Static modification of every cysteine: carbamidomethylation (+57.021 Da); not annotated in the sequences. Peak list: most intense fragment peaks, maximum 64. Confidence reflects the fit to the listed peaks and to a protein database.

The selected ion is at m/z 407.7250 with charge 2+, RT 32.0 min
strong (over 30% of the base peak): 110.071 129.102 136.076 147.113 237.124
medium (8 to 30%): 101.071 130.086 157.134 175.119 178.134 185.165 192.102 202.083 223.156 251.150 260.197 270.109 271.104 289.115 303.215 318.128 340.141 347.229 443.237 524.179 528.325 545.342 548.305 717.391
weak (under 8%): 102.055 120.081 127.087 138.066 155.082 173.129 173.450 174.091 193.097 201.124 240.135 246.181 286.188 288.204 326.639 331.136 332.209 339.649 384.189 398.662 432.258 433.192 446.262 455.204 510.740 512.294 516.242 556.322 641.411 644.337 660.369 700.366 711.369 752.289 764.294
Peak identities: 102.055 -> immonium E | 127.087 -> a2 | 155.082 -> b2 | 175.119 -> y1 | 270.109 -> b3 | 286.188 -> y2-NH3 | 303.215 -> y2 | 432.258 -> y3 | 545.342 -> y4 | 660.369 -> y5 | 700.366 -> y6-NH3 | 717.391 -> y6
Proposed sequence: PGDIEKR
Confidence: very strong
Elemental formula: C34H59N11O12 | Calculated mass: 813.4345 Da | Matched intensity: 18% | Bonds covered: 6 of 6 | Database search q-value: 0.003 | Protein: Precorrin-8X methylmutase (cbiC, D5RA12) | Organism: Fusobacterium nucleatum | Measured neutral mass: 813.435 Da | Termini: one end was not made by the enzyme

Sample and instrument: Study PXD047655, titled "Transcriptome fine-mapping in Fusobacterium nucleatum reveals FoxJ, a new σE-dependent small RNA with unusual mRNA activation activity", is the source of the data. Sample source (organism): Fusobacterium nucleatum subsp. nucleatum ATCC 23726. Digest: trypsin. Instrument and fragmentation method: Orbitrap Fusion, HCD.